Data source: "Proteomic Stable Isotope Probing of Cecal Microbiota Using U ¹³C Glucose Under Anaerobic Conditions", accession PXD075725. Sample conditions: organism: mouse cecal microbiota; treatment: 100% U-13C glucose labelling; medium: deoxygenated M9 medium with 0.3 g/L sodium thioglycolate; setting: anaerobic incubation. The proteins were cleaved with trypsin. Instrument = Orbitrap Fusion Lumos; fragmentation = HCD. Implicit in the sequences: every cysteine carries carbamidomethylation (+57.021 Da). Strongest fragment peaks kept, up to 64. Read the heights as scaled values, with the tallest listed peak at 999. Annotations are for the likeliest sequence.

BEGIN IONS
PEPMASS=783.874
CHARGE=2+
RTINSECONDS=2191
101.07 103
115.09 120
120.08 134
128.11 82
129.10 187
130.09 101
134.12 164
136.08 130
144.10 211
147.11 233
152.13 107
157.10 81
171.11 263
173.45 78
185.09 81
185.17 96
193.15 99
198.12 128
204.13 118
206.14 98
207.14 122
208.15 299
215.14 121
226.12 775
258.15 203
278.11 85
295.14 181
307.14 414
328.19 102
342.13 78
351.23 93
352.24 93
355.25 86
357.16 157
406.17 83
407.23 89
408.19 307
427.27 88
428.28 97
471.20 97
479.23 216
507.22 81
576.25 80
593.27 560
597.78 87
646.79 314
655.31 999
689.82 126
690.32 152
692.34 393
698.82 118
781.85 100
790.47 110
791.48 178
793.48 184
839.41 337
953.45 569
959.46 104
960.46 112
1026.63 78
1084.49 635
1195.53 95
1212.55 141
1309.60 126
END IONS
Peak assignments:
* 147.11 = y1
* 307.14 = y2
* 408.19 = y3
* 479.23 = y4
* 593.27 = y5
* 692.34 = y6
* 839.41 = y7
* 953.45 = y8
* 1084.49 = y9
* 1212.55 = y10
* 1309.60 = y11
* 655.31 = y11^2+
* 698.82 = y12^2+
* 171.11 = b2
* 258.15 = b3
* 129.10 = y1-18
* 130.09 = y1-17
* 576.25 = y5-17
* 1195.53 = y10-17
* 597.78 = y10-18^2+
* 646.79 = y11-17^2+
* 689.82 = y12-18^2+
* 157.10 = internal SP-28
* 185.09 = internal SP
* 198.12 = internal PQ-28
* 226.12 = internal PQ
* 357.16 = internal PQM
* 471.20 = internal PQMN
* 101.07 = imm(Q)
* 120.08 = imm(F)
* 690.32 = y12-18^2+ iso1
Sequence: IGSPQMNFVNATCK (99%)
Mods: only the fixed ones | Matched intensity: 68% | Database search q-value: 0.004 | Peptide ends: one end was not made by the enzyme | Residues whose order the peaks leave open: I1-G2